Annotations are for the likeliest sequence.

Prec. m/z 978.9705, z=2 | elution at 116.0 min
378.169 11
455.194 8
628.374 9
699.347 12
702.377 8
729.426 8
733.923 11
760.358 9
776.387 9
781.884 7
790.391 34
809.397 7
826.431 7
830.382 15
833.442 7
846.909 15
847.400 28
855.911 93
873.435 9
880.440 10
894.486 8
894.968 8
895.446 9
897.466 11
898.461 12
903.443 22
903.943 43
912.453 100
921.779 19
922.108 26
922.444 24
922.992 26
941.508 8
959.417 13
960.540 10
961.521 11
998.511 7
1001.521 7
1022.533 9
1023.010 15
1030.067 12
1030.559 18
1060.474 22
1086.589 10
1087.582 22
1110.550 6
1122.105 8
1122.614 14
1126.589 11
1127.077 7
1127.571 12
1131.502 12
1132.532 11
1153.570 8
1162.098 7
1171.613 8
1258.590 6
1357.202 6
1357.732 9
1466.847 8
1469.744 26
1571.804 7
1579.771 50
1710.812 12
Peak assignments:
- 378.169: y3 +MLD
- 699.347: y6 +HAL
- 830.382: y7 +M
- 959.417: y8 +E
- 1060.474: y9 +T
- 1131.502: y10 +A
- 826.431: b7
- 897.466: b8 +A
- 998.511: b9 +T
- 1258.590: b11 +EM
- 1579.771: b14 +HAL
- 790.391: b14(2+)
- 1710.812: b15 +M
- 855.911: b15(2+)
- 912.453: b16(2+) +L
- 809.397: b7-NH3
- 880.440: b8-NH3
- 781.884: b14-NH3(2+)
- 846.909: b15-H2O(2+)
- 847.400: b15-NH3(2+)
- 903.443: b16-H2O(2+)
- 903.943: b16-NH3(2+)
- 898.461: b8+i
Peptide: NLNLEELATEMHALMLD (almost certain)
Chemical formula: C83H137N21O29S2 | Calculated monoisotopic mass: 1955.9332 Da | Bonds covered: 8 of 16 | Precursor neutral mass: 1955.926 Da | Stretches of unproven order: N1-L7, H12-L14

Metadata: Proteins were cut into peptides with trypsin. Fragment spectra were generated by CID and measured on LTQ Orbitrap Velos.